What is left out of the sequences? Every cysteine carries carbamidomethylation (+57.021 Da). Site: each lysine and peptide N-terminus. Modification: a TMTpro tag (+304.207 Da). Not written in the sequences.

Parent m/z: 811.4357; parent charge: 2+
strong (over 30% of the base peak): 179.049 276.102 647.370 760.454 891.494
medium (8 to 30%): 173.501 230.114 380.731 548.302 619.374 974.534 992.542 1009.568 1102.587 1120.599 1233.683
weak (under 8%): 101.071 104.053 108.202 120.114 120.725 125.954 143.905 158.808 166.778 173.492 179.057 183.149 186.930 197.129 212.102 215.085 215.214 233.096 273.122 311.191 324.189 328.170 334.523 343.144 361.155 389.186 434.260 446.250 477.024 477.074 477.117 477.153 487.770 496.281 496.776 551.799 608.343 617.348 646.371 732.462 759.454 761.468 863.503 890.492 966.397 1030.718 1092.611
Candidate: ENVIMTQILPC
P(correct): 99%
Mods: only the fixed ones; Precursor error: +1.8 ppm; Explained intensity: 77%; Cleavages seen: 10 of 10; Termini: one end was not made by the enzyme; Order not shown by the fragments: none
Peaks accounted for: 179.049 (y1); 276.102 (y2); 389.186 (y3); 434.260 (b1); 548.302 (b2); 647.370 (b3); 760.454 (b4); 891.494 (b5); 992.542 (b6); 1120.599 (b7); 1233.683 (b8); 974.534 (b6-H2O); 1102.587 (b7-H2O); 619.374 (a3); 732.462 (a4); 863.503 (a5); 1092.611 (a7); 212.102 (TQ-H2O internal); 215.085 (MT-H2O internal); 230.114 (TQ internal); 233.096 (MT internal); 343.144 (MTQ-H2O internal); 361.155 (MTQ internal); 101.071 (Q immonium); 104.053 (M immonium)

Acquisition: The sample was taken from Mus musculus. The digestion used trypsin. Which instrument and fragmentation? Orbitrap Fusion and HCD.